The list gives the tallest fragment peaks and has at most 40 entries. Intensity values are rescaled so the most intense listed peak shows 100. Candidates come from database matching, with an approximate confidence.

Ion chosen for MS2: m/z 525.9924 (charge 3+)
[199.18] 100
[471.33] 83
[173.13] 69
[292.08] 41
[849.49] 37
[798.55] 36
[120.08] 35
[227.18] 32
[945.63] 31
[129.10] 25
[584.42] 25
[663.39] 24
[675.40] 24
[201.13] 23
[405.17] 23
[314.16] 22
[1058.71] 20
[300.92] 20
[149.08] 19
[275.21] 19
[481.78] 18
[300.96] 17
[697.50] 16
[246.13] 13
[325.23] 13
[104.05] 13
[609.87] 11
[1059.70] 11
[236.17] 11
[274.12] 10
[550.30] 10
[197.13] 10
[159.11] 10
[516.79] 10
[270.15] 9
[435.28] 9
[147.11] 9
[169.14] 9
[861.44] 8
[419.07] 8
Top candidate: LIMC(cam)LFTLLPVKK
Match confidence: confident
Chemical formula: C75H130N16O16S2
Precursor mass error: +16.6 ppm
Intensity explained: 66%
Bonds covered: 10 of 12
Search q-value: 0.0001
From protein: CDP-glycerol glycerophosphotransferase family protein (CNY62_04720, A0A1D2KKA5)
Ion assignments: 147.11 = y1; 275.21 = y2; 471.33 = y4; 236.17 = y4²⁺; 584.42 = y5; 697.50 = y6; 798.55 = y7; 945.63 = y8; 1058.71 = y9; 609.87 = y10²⁺; 675.40 = y11²⁺; 227.18 = b2; 129.10 = y1-H2O; 861.44 = b7-H2O; 199.18 = a2; 169.14 = int. PV-CO; 197.13 = int. PV; 246.13 = int. C(cam)L-CO; 274.12 = int. C(cam)L; 292.08 = int. MC(cam); 325.23 = int. PVK; 405.17 = int. IMC(cam); 104.05 = imm. M; 120.08 = imm. F

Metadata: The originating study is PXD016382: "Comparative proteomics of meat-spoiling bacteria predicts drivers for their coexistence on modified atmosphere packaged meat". Sample details: material: bacterial cells; medium: meat simulation medium; time: exponential growth phase. The protease used was trypsin. Peptides were fragmented with HCD and the spectra were recorded on Q Exactive HF-X.